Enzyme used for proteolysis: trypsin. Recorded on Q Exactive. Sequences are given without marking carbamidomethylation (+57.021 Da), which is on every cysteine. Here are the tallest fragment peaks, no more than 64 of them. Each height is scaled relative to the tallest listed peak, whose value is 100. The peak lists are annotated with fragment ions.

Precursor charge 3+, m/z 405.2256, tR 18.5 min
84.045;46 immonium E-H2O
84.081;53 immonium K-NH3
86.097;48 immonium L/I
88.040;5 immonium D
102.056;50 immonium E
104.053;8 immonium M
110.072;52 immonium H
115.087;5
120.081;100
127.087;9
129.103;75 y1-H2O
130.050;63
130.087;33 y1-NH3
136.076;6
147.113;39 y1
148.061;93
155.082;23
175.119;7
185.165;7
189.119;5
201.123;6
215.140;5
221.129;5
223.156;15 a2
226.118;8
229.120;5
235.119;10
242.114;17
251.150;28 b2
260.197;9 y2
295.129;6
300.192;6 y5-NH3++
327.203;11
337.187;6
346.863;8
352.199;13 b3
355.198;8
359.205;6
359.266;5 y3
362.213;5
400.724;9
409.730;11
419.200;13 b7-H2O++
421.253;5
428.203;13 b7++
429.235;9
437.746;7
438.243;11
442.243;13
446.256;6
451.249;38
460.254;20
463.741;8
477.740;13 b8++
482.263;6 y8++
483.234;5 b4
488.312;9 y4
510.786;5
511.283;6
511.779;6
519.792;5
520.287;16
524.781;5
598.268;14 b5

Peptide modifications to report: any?
No, none to report.

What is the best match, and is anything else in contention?
HLTMDKEVIK
Match probability: 99%
Could also be: none in contention